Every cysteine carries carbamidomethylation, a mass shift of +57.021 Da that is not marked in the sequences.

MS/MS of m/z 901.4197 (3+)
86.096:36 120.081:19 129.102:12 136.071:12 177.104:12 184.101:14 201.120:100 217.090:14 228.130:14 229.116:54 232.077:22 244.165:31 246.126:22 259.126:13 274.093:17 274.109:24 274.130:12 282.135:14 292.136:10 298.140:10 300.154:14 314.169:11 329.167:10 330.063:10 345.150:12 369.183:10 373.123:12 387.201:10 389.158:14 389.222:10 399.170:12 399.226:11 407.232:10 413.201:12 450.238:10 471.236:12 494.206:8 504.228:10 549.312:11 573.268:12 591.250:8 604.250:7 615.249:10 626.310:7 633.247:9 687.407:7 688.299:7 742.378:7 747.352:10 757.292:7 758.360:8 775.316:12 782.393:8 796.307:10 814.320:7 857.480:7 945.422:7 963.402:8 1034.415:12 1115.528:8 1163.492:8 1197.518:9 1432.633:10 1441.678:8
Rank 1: DLACLGFSADLVMQSFCHTAAYPK
Certainty: 90%
Modifications: only the fixed ones
Formula: C119H180N30O36S3
Mass error: +1.3 ppm
Bond coverage: 6 of 23
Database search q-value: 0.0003
Residues the ladder does not order: D1-L2, C4-L5, G6-T19, P23-K24
Peak assignments:
86.096 36 imm(L/I)
120.081 19 imm(F)
129.102 12 y1-18
136.071 12 ?
177.104 12 ?
184.101 14 ?
201.120 100 a2
217.090 14 ?
228.130 14 ?
229.116 54 b2
232.077 22 ?
244.165 31 y2
246.126 22 ?
259.126 13 ?
274.093 17 ?
274.109 24 ?
274.130 12 ?
282.135 14 ?
292.136 10 ?
298.140 10 ?
300.154 14 b3
314.169 11 ?
329.167 10 ?
330.063 10 ?
345.150 12 ?
369.183 10 ?
373.123 12 ?
387.201 10 ?
389.158 14 ?
389.222 10 ?
399.170 12 ?
399.226 11 internal-ADLV
407.232 10 y3
413.201 12 ?
450.238 10 ?
471.236 12 ?
494.206 8 internal-MQSF
504.228 10 ?
549.312 11 y5
573.268 12 b5
591.250 8 ?
604.250 7 ?
615.249 10 ?
626.310 7 ?
633.247 9 ?
687.407 7 ?
688.299 7 ?
742.378 7 ?
747.352 10 ?
757.292 7 ?
758.360 8 ?
775.316 12 ?
782.393 8 ?
796.307 10 ?
814.320 7 ?
857.480 7 ?
945.422 7 ?
963.402 8 ?
1034.415 12 ?
1115.528 8 ?
1163.492 8 ?
1197.518 9 ?
1432.633 10 ?
1441.678 8 ?

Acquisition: The biological material was derived from Klebsiella pneumoniae. Sample conditions: extract: phosphopeptide enrichment. The digest was prepared with trypsin. Analysis was carried out on TripleTOF 5600.